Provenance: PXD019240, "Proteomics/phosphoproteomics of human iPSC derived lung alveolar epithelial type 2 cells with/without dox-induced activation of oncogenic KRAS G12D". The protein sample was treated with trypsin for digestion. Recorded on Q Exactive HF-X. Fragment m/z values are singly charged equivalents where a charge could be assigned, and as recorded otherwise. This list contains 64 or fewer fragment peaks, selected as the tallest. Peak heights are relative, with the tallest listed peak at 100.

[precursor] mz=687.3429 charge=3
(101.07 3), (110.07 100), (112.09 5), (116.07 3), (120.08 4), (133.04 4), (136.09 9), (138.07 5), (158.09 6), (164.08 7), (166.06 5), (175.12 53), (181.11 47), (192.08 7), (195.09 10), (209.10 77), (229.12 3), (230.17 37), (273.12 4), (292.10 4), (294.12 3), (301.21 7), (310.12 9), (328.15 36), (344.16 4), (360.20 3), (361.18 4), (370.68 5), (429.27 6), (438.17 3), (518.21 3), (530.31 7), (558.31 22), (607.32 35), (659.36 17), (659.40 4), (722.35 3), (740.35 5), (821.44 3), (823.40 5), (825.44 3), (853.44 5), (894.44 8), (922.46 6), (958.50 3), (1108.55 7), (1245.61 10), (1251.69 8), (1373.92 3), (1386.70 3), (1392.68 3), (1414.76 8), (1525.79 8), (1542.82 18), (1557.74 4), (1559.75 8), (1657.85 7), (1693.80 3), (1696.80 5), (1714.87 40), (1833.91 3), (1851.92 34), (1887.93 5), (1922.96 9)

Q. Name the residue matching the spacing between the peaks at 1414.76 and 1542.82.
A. A gap of 128.06 fits glutamine (Q), residue mass 128.06.

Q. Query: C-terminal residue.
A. The residue is arginine (R).

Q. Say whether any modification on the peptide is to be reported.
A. Yes, it has a TMT 6/10/11-plex tag on K8.

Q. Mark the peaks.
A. y1 = 175.12 | y3 = 361.18 | y5 = 607.32 | y6 = 722.35 | y7 = 823.40 | y8 = 894.44 | y9 = 1251.69 | y10 = 1414.76 | y11 = 1542.82 | y12 = 1657.85 | y13 = 1714.87 | y14 = 1851.92 | y15 = 1922.96 | b2 = 209.10 | b5 = 518.21 | y1-NH3 = 158.09 | y2-NH3 = 273.12 | y3-NH3 = 344.16 | y11-NH3 = 1525.79 | y14-H2O = 1833.91 | b3-H2O = 328.15 | a2 = 181.11 | int(HG) = 195.09 | int(HGD) = 310.12 | int(HGDQ) = 438.17 | immonium Q = 101.07 | immonium H = 110.07 | immonium R-NH3 = 112.09 | immonium F = 120.08 | intact tag = 230.17

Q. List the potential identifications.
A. HAHGDQYK[+229.1629]ATDFVADR, 99%

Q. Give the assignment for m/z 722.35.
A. That's y6 at m/z 722.35, in other words the last 6 residues (DFVADR), charge 1+.

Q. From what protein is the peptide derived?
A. Isocitrate dehydrogenase [NADP], mitochondrial (IDH2, P48735), residues 173 to 188.